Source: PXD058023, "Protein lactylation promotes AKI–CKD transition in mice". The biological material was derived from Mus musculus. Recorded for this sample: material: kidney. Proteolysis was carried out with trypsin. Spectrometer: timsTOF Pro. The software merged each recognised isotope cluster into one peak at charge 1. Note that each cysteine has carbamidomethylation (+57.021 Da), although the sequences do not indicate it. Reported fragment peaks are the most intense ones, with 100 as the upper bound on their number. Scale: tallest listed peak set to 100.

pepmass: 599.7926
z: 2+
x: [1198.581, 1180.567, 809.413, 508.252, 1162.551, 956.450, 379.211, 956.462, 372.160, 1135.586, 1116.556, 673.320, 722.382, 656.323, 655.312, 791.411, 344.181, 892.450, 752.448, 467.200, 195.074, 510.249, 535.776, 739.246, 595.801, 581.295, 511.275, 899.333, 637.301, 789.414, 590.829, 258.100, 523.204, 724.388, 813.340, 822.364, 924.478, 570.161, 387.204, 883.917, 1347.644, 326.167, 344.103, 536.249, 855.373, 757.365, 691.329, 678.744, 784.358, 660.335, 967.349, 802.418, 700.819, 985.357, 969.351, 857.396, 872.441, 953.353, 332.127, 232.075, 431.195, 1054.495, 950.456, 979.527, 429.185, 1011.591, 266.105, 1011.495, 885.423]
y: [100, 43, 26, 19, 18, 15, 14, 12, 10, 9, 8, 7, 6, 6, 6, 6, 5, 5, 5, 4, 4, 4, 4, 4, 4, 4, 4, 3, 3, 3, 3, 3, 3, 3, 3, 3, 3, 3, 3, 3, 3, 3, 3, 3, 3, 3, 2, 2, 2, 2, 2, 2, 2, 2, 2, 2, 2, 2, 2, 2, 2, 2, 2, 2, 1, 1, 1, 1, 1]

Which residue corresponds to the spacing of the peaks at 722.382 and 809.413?
Observed difference: 87.031. Matching residue: serine (S). Residue mass: 87.032.

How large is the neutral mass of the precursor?
With 1.00728 as the proton mass, (m/z − 1.00728) × 2 = 1197.571 Da.

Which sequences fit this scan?
- ELM(ox)SK(hib)EGFR 90%

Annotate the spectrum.
m/z 1198.581: prec
m/z 809.413: y6
m/z 508.252: y4
m/z 956.450: y7
m/z 379.211: y3
m/z 372.160: b3-H2O
m/z 673.320: b5-H2O
m/z 722.382: y5
m/z 791.411: y6-H2O
m/z 892.450: y7-CH4SO
m/z 691.329: b5